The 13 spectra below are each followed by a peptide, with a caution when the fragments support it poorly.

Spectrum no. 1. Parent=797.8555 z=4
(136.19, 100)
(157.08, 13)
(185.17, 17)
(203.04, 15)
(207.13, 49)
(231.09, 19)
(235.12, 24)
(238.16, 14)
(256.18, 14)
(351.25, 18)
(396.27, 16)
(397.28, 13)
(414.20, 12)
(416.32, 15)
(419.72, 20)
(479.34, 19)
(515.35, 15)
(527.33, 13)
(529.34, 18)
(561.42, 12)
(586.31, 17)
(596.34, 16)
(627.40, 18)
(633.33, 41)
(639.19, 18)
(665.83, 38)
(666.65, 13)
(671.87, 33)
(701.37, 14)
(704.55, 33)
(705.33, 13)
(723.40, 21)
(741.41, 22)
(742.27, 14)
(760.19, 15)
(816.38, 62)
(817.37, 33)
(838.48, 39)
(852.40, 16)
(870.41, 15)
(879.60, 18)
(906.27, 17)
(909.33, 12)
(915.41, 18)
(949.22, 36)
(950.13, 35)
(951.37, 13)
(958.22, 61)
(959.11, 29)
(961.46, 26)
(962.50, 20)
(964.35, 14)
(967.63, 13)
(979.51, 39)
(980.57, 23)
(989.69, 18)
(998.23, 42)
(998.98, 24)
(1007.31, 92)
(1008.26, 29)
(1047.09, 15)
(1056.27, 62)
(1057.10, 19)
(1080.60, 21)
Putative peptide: TEATQGLDYVPSAGTIS[Phospho]PTSS[Phospho]LEEDKGFK
Chance of being right: 0.25
Next best: TEATQGLDYVPSAGTIS[Phospho]PTS[Phospho]SLEEDKGFK, probability 0.20; TEATQGLDYVPSAGT[Phospho]IS[Phospho]PTSSLEEDKGFK, probability 0.15; TEATQGLDYVPSAGT[Phospho]ISPTSS[Phospho]LEEDKGFK, probability 0.10
Identified fragments (first sequence): immonium Y = 136.19, a2 = 203.04, b2 = 231.09, y3 = 351.25, y4 = 479.34, b7 = 701.37, y19³⁺ = 704.55, y6 = 723.40, b8 = 816.38, b8+i = 817.37, y7 = 852.40, y16-H3PO4²⁺ = 879.60, b9-H2O = 961.46, b9-H2O+i = 962.50, y17²⁺ = 964.35, b9 = 979.51, b9+i = 980.57, y18²⁺ or y19-H3PO4²⁺ = 1007.31, y19²⁺ = 1056.27

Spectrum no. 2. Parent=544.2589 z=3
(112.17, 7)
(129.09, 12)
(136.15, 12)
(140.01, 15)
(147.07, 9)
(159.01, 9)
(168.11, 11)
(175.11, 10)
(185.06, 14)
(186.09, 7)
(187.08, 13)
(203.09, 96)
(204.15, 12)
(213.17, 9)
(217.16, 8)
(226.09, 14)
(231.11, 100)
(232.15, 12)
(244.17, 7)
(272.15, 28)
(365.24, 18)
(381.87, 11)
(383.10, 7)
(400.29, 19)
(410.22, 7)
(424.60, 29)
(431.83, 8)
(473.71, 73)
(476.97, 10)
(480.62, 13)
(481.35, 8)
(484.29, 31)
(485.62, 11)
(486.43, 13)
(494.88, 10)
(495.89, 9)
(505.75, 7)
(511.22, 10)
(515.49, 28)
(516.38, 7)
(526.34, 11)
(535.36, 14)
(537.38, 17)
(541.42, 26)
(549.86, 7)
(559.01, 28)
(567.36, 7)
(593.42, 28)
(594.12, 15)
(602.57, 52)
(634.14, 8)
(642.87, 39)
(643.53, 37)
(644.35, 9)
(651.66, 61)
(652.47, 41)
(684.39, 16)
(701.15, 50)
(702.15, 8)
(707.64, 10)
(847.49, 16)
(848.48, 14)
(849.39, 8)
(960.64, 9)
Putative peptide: TEVSSS[Phospho]IYFHKPR
Chance of being right: 0.70
Next best: TEVSS[Phospho]SIYFHKPR, probability 0.25; TEVS[Phospho]SSIYFHKPR, probability 0.05
Identified fragments (first sequence): immonium Y = 136.15, y1 = 175.11, a2 = 203.09, b2-H2O = 213.17, b2 = 231.11, y2 = 272.15, y3 = 400.29, y6²⁺ = 424.60, y8-H3PO4²⁺ = 515.49, y4 = 537.38, y9-H3PO4²⁺ = 559.01, b10-H3PO4²⁺ = 567.36, y10-H3PO4²⁺ = 602.57, y10²⁺ = 651.66, y5 = 684.39, y11²⁺ = 701.15, y6 = 847.49, y7 = 960.64

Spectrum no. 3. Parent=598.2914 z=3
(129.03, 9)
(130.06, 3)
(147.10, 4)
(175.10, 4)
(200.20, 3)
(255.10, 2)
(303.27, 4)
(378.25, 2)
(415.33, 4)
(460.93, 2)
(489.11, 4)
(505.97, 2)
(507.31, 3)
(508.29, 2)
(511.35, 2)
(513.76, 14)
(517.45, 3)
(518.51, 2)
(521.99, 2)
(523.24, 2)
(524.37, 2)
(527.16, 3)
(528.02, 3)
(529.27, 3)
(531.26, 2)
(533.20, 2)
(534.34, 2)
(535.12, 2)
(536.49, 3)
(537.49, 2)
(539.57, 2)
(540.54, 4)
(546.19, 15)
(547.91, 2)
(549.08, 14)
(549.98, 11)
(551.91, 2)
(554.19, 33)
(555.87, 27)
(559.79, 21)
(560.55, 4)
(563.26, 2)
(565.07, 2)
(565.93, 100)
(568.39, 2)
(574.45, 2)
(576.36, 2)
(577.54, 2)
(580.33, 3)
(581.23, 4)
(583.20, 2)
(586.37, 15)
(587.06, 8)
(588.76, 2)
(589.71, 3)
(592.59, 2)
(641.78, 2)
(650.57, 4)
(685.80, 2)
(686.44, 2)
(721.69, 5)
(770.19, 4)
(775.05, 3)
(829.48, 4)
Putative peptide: SS[Phospho]PAAKPGSTPSRPSSAK
Chance of being right: 0.75
Next best: S[Phospho]SPAAKPGSTPSRPSSAK, probability 0.20
Identified fragments (first sequence): y1-H2O = 129.03, y1 = 147.10, y2-H2O = 200.20, y5 = 489.11, y16³⁺ = 513.76, b6-H3PO4 = 524.37, p-H3PO4³⁺ = 565.93, y12²⁺ = 586.37, y13²⁺ = 650.57, y16²⁺ = 770.19, b17-H3PO4²⁺ = 775.05, y8 = 829.48

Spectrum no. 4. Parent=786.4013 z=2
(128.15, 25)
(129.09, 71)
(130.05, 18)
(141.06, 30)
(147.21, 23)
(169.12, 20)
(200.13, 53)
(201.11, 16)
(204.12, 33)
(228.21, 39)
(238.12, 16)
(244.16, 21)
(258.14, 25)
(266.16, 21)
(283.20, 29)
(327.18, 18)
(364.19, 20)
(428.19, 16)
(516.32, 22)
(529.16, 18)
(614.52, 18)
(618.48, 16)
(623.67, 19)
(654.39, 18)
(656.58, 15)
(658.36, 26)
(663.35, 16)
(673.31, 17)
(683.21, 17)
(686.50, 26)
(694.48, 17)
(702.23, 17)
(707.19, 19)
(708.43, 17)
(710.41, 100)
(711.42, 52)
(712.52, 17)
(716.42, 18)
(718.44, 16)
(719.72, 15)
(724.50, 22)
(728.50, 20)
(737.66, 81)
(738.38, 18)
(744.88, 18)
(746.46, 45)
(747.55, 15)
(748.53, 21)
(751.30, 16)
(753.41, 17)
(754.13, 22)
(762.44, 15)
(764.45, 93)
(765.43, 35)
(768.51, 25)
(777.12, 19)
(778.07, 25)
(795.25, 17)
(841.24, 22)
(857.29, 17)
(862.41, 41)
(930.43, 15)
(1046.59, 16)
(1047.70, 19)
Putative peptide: NIVTPRT[Phospho]PPPSQGK
Chance of being right: 0.85
Next best: NIVT[Phospho]PRTPPPSQGK, probability 0.10
Share of listed intensity explained: 43%
Bonds covered: 7 of 13
Identified fragments (first sequence): y1-H2O = 129.09, y1 = 147.21, a2 = 200.13, y2 = 204.12, b2 = 228.21, b3 = 327.18, b4 = 428.19, y5 = 516.32, b6-H2O = 663.35, y7 = 710.41, y7+i = 711.42, p-H3PO4²⁺ = 737.66, b7-H3PO4 = 764.45, b7-H3PO4+i = 765.43, b7 = 862.41, y10-H3PO4 = 1046.59

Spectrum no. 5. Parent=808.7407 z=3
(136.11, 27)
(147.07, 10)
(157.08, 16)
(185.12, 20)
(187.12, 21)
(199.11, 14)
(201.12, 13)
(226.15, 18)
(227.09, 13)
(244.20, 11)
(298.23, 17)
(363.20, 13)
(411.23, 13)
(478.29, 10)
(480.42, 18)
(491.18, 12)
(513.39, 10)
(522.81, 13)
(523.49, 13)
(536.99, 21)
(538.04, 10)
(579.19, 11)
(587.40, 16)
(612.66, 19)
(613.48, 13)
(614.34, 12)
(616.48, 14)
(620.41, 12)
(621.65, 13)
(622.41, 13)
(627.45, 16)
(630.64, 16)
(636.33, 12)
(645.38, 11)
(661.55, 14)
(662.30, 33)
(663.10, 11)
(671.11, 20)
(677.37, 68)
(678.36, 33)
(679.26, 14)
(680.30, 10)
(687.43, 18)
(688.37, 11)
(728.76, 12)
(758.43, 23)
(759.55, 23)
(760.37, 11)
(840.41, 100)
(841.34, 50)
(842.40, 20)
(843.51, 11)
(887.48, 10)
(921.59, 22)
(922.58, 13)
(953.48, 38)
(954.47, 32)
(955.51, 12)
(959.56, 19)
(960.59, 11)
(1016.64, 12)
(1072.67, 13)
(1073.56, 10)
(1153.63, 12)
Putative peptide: LALLIHNDS[Phospho]LTSLIYGEQSEK
Chance of being right: 0.65
Next best: LALLIHNDSLT[Phospho]SLIYGEQSEK, probability 0.30
Identified fragments (first sequence): immonium Y = 136.11, y1 = 147.07, a2 = 157.08, b2 = 185.12, b3 = 298.23, y3 = 363.20, b4 = 411.23, b9-H3PO4²⁺ = 480.42, y4 = 491.18, b10-H3PO4²⁺ = 536.99, b11-H3PO4²⁺ = 587.40, y5 = 620.41, b11²⁺ = 636.33, b6 = 661.55, y6 = 677.37, y6+i = 678.36, b13-H3PO4²⁺ = 687.43, b7-NH3 = 758.43, y7 = 840.41, y7+i = 841.34, y8 = 953.48, b9-H3PO4 = 959.56, b9-H3PO4+i = 960.59, b10-H3PO4 = 1072.67, b10-H3PO4+i = 1073.56, y10 = 1153.63

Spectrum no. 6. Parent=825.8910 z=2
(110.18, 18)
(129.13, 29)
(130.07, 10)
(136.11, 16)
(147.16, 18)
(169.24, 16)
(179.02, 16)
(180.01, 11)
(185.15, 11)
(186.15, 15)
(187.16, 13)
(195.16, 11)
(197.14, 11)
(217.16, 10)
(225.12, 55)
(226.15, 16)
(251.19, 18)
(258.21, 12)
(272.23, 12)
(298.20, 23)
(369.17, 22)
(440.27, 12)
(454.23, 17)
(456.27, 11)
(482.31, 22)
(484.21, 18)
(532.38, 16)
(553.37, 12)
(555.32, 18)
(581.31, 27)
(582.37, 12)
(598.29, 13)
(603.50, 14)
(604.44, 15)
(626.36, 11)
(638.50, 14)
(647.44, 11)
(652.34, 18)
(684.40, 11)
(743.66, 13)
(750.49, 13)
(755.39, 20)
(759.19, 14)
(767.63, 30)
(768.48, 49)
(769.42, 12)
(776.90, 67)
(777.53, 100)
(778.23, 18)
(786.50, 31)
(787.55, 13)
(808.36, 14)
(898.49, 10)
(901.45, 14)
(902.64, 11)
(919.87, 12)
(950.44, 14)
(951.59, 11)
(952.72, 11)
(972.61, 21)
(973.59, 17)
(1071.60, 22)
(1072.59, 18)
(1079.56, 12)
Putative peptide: HSSGIVADLSEQS[Phospho]LK
Chance of being right: 0.75
Next best: HSSGIVADLS[Phospho]EQSLK, probability 0.20
Identified fragments (first sequence): y1-H2O = 129.13, y1 = 147.16, a2 = 197.14, b2 = 225.12, b4 = 369.17, a5 = 454.23, b5 = 482.31, a6 = 553.37, y4 = 555.32, b6 = 581.31, b6+i = 582.37, b13-H3PO4²⁺ = 647.44, b7 = 652.34, y5 = 684.40, p-H3PO4²⁺ = 776.90, y7-H3PO4 = 786.50, y7-H3PO4+i = 787.55, y8-H3PO4 = 901.45, y9-H3PO4 = 972.61, y10-H3PO4 = 1071.60, y10-H3PO4+i = 1072.59

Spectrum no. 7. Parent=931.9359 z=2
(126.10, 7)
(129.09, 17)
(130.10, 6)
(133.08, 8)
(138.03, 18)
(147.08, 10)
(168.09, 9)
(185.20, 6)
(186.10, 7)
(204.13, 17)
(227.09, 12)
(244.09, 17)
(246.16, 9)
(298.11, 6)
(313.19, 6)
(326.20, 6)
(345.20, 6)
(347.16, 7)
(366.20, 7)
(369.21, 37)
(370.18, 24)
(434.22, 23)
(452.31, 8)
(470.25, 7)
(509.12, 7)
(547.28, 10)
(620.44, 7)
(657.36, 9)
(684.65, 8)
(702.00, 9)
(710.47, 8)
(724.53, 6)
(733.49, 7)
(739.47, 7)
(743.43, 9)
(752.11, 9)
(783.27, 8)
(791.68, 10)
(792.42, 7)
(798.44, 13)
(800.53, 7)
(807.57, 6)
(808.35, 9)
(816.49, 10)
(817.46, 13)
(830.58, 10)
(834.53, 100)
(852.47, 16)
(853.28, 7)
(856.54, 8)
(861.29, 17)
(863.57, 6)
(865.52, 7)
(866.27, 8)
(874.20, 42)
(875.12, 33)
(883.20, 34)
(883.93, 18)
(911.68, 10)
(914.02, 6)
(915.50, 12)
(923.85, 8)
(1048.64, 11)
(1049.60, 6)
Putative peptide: DQTT[Phospho]STTHINHISTVK
Chance of being right: 0.35
Next best: DQTTS[Phospho]TTHINHISTVK, probability 0.25; DQTTSTT[Phospho]HINHISTVK, probability 0.15; DQTTST[Phospho]THINHISTVK, probability 0.15
Identified fragments (first sequence): y1-H2O = 129.09, y1 = 147.08, b2-NH3 = 227.09, b2 = 244.09, y2 = 246.16, b3 = 345.20, y3 = 347.16, y4 = 434.22, b4-NH3 = 509.12, y5 = 547.28, y7 = 798.44, y15²⁺ = 874.20, p-H3PO4²⁺ = 883.20, y9 = 1048.64, y9+i = 1049.60

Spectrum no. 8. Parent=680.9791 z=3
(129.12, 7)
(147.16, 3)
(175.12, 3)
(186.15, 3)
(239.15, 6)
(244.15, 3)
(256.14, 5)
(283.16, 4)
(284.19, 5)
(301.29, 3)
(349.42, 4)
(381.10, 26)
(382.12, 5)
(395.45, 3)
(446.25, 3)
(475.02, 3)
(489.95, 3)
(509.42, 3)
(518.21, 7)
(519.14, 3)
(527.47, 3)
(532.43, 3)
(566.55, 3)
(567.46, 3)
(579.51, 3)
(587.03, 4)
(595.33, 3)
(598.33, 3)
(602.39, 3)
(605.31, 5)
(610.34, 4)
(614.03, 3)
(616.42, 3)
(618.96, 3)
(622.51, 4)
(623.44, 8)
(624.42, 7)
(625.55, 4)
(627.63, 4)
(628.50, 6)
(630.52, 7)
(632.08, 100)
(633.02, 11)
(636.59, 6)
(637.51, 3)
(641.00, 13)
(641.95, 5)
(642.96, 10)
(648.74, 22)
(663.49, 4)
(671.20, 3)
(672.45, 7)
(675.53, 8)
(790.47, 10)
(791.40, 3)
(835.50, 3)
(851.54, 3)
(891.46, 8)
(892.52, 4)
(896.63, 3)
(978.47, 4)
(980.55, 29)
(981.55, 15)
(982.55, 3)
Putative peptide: VRPSS[Phospho]DLNNSTGQSPHHK
Chance of being right: 0.55
Next best: VRPS[Phospho]SDLNNSTGQSPHHK, probability 0.40
Identified fragments (first sequence): y1 = 147.16, b2-NH3 = 239.15, b2 = 256.14, y2 = 284.19, y4 = 518.21, y4+i = 519.14, y5 = 605.31, b17³⁺ = 632.08, p-H3PO4³⁺ = 648.74, y7 = 790.47, y7+i = 791.40, b7 = 835.50, y8 = 891.46, y8+i = 892.52, y9 = 978.47

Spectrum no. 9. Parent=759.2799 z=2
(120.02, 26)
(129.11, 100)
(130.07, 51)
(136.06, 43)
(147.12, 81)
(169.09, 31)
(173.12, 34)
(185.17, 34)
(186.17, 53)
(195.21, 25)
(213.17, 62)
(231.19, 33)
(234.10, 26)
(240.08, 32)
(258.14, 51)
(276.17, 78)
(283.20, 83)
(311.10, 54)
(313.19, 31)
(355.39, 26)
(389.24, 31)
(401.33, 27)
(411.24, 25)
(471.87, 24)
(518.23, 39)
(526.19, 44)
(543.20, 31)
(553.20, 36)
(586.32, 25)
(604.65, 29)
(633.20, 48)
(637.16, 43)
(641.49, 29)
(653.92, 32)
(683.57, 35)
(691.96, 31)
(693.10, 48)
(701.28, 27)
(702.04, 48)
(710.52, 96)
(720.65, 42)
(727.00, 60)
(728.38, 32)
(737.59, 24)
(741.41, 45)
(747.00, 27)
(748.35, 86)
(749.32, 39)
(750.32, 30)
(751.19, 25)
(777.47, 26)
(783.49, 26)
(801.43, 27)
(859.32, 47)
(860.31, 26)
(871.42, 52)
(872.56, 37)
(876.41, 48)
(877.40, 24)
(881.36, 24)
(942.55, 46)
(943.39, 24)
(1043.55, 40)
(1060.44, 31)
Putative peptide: ETES[Phospho]DQDDEIEK
Chance of being right: 0.75
Next best: ET[Phospho]ESDQDDEIEK, probability 0.25
Identified fragments (first sequence): y1-H2O = 129.11, y1 = 147.12, b2 = 231.19, y2 = 276.17, y3 = 389.24, y4 = 518.23, y5 = 633.20, p-H3PO4²⁺ = 710.52, y6 = 748.35, y6+i = 749.32, y7 = 876.41, y7+i = 877.40, y9-H3PO4 = 1060.44

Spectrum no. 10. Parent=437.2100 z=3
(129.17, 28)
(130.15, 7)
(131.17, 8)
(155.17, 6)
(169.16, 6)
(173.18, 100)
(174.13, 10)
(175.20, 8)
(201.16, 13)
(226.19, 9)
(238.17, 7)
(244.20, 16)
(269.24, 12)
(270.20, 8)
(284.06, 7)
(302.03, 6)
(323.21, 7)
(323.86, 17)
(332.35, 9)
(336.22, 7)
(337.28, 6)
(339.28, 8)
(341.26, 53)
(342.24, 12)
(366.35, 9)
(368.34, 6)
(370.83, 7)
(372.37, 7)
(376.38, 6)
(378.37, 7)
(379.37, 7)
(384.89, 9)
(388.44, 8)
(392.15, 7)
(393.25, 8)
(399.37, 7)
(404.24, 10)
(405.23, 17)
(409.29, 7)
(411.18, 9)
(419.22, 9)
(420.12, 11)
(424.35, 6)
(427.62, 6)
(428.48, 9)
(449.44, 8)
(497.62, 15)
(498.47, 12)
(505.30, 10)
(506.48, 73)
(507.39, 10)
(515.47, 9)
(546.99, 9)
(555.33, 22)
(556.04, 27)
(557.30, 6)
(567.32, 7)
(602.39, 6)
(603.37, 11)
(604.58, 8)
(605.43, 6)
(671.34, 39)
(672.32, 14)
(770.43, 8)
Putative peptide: TVNSTRET[Phospho]PPK
Chance of being right: 0.90
Next best: none found
Share of listed intensity explained: 43%
Bonds covered: 4 of 10
Identified fragments: y1-H2O = 129.17, a2 = 173.18, b2 = 201.16, y2-H2O = 226.19, y2 = 244.20, y3-H2O = 323.21, y3 = 341.26, y6²⁺ = 404.24, y4-H3PO4 = 424.35, y8-H3PO4²⁺ = 449.44, y4-NH3 = 505.30, y9-H3PO4²⁺ = 506.48, y9²⁺ = 555.33, b7-H2O = 770.43

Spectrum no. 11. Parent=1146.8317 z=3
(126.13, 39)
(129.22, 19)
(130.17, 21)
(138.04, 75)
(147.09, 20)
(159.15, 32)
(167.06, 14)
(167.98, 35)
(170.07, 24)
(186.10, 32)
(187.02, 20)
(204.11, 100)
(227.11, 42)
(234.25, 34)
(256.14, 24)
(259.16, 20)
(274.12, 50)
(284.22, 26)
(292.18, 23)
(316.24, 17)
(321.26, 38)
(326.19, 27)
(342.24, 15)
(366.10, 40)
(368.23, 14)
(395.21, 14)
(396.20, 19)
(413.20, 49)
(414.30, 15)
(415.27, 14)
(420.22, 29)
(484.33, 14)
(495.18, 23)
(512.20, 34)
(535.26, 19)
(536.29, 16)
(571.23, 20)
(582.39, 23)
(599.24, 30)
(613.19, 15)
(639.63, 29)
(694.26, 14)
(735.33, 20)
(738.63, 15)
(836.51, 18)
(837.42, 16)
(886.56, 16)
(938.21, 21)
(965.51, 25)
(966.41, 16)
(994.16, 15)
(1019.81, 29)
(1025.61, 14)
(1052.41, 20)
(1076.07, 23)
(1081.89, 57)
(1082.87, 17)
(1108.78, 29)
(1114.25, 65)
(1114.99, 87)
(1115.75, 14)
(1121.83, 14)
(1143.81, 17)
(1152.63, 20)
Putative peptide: WPEVSPEDTQSLSLS[Phospho]EES[Phospho]PSKETSLDVSSK
Chance of being right: 0.30
Next best: WPEVSPEDTQSLSLSEES[Phospho]PS[Phospho]KETSLDVSSK, probability 0.20; WPEVSPEDTQSLS[Phospho]LSEES[Phospho]PSKETSLDVSSK, probability 0.10; WPEVSPEDTQS[Phospho]LSLSEES[Phospho]PSKETSLDVSSK, probability 0.10
Identified fragments (first sequence): y1-H2O = 129.22, y1-NH3 = 130.17, y1 = 147.09, immonium W = 159.15, y2 = 234.25, a2 = 256.14, b2 = 284.22, y3 = 321.26, y7²⁺ = 368.23, b3-H2O = 395.21, b3 = 413.20, b3+i = 414.30, y4 = 420.22, b4 = 512.20, y5 = 535.26, b5 = 599.24, y12²⁺ = 639.63, y7 = 735.33, y14-H3PO4²⁺ = 738.63, y8 = 836.51, y16-H3PO4²⁺ = 886.56, y9 = 965.51, y9+i = 966.41, b18²⁺ = 1081.89, p-H3PO4³⁺ = 1114.25

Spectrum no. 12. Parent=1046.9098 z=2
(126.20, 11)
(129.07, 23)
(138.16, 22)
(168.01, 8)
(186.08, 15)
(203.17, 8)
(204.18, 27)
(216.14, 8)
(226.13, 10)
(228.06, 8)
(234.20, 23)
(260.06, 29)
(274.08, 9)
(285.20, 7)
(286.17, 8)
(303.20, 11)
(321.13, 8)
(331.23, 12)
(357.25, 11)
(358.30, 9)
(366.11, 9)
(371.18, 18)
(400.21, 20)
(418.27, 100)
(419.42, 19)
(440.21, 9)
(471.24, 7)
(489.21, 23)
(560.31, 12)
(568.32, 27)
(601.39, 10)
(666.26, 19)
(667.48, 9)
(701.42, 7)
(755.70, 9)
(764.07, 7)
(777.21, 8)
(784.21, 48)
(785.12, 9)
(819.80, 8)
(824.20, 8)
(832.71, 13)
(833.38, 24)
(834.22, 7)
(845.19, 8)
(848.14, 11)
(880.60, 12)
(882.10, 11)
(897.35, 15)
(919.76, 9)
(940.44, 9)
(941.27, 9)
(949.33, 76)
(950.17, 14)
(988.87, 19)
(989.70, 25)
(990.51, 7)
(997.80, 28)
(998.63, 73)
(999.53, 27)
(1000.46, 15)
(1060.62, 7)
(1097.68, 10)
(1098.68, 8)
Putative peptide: SDGAPASDS[Phospho]KPGSS[Phospho]EAAPSSK
Chance of being right: 0.30
Next best: SDGAPAS[Phospho]DSKPGSS[Phospho]EAAPSSK, probability 0.25; SDGAPASDS[Phospho]KPGS[Phospho]SEAAPSSK, probability 0.20; SDGAPAS[Phospho]DSKPGS[Phospho]SEAAPSSK, probability 0.15
Identified fragments (first sequence): y1-H2O = 129.07, b2 = 203.17, y2-H2O = 216.14, y2 = 234.20, b3 = 260.06, a4 or y3-H2O = 303.20, y3 = 321.13, b4 = 331.23, a5 or y4-H2O = 400.21, y4 = 418.27, y4+i = 419.42, y5 = 489.21, y6 = 560.31, b7-H2O = 568.32, b8 = 701.42, y16-H3PO4²⁺ = 784.21, y17²⁺ = 882.10, y10 = 1000.46

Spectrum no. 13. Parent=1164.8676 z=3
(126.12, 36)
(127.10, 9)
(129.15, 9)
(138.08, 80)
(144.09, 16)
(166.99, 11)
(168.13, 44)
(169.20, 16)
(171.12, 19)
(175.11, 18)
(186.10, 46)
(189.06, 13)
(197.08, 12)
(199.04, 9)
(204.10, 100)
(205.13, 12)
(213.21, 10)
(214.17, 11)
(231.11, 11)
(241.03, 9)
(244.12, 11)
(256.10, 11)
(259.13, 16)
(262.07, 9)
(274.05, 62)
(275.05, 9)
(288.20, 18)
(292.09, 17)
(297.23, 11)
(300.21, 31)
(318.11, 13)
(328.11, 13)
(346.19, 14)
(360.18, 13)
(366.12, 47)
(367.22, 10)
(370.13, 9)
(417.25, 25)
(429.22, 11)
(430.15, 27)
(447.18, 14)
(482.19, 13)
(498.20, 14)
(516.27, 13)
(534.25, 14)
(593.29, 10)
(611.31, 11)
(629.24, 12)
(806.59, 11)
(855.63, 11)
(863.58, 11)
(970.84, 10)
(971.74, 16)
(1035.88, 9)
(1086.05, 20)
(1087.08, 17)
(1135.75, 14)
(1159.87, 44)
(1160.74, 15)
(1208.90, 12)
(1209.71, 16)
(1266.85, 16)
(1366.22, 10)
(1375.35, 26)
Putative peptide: no confident match

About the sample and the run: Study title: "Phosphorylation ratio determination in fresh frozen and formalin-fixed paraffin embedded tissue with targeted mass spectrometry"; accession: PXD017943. Organism(s): Homo sapiens. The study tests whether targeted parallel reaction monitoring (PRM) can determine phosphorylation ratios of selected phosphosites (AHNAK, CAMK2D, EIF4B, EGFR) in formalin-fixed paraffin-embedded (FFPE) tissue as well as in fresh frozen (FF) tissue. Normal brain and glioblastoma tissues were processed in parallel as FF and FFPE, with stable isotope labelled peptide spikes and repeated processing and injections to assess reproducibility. The mass spectrometer used for acquisition was Orbitrap Fusion Lumos. Fragment m/z values are accurate only to about 0.5.